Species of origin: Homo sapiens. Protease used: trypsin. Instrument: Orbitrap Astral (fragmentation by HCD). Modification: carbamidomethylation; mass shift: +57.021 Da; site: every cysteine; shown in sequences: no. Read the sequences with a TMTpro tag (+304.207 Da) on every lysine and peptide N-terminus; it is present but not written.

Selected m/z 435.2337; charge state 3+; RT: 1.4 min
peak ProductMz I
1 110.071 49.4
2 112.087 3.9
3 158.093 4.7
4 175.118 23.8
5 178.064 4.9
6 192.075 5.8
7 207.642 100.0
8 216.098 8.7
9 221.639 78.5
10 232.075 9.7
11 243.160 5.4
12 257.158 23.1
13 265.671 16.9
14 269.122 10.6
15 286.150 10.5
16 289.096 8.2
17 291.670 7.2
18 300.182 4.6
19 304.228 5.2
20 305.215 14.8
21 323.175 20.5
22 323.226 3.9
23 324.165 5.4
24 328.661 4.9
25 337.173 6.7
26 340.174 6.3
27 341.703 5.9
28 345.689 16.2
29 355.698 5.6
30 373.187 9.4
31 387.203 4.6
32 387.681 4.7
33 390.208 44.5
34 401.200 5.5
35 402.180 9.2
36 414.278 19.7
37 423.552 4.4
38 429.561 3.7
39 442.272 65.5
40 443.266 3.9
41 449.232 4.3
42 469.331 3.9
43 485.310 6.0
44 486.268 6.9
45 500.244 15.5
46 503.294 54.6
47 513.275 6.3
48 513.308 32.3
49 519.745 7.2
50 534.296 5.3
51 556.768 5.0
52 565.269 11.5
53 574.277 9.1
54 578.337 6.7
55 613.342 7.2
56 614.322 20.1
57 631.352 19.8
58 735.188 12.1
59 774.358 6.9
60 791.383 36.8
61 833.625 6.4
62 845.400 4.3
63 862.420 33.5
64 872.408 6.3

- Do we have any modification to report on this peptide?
  No, there is none to report.

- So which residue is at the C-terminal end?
  R, that is, arginine.

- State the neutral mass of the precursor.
  It is 1302.679 Da, since (m/z − 1.00728) × 3 gives that value.

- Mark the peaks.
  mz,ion
175.118,y1 +R
390.208,y3 +SQ
503.294,y4 +L
631.352,y5 +Q
791.383,y6 +C
862.420,y7 +A
442.272,b1 +H
221.639,b1^2
513.308,b2 +A
257.158,b2^2
337.173,b3^2 +C
401.200,b4^2 +Q
158.093,y1-NH3
286.150,y2-NH3
373.187,y3-NH3
486.268,y4-NH3
613.342,y5-H2O
614.322,y5-NH3
774.358,y6-NH3
387.681,y6-NH3^2
845.400,y7-NH3
449.232,b5-NH3^2
414.278,a1
485.310,a2
429.561,p-NH3^3
216.098,int SQ
232.075,int AC
289.096,int CQ
402.180,int CQL
110.071,imm(H)
112.087,imm(R-NH3)
305.215,whole tag

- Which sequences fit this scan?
  HACQLSQR (very strong)